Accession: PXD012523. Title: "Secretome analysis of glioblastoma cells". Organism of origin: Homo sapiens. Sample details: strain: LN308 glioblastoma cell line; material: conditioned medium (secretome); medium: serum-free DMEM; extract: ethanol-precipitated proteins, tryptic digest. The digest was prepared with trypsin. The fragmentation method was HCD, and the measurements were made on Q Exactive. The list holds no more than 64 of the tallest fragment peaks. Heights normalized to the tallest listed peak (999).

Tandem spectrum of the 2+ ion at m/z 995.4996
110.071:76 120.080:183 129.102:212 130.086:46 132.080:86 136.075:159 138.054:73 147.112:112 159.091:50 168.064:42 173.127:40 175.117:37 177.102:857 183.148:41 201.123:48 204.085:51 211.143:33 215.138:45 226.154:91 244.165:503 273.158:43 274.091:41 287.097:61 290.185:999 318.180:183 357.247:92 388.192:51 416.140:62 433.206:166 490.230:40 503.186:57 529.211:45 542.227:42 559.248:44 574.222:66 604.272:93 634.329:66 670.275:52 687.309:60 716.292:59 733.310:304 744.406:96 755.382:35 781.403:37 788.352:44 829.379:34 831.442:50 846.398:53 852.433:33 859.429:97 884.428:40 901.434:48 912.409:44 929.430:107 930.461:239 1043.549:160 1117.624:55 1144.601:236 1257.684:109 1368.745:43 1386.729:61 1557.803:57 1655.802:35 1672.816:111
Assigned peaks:
y1 +K: 147.112
y2 +P: 244.165
y3 +L: 357.247
y6 +C[+57.0215]NL: 744.406
y7 +D: 859.429
y8 +A: 930.461
y9 +L: 1043.549
y10 +T: 1144.601
y11 +L: 1257.684
y12 +E: 1386.729
y14 +GN: 1557.803
y15 +D: 1672.816
b2 +[+57.0215]-FL: 318.180
b3 +D: 433.206
b4 +G: 490.230
b5 +N: 604.272
b6 +E: 733.310
b7 +L: 846.398
y1-H2O: 129.102
y1-NH3: 130.086
y2-H2O: 226.154
y15-NH3: 1655.802
b6-NH3: 716.292
b7-NH3: 829.379
b8-H2O: 929.430
a1: 177.102
a2: 290.185
internal LP-CO: 183.148
internal LP: 211.143
internal LT: 215.138
internal DGN: 287.097
internal DGNE: 416.140
Imm-F: 120.080
Matches: {"[+57.0215]-FLDGNELTLADC[+57.0215]NLLPK": "likely, 65%"}
Measured neutral mass: 1988.985 Da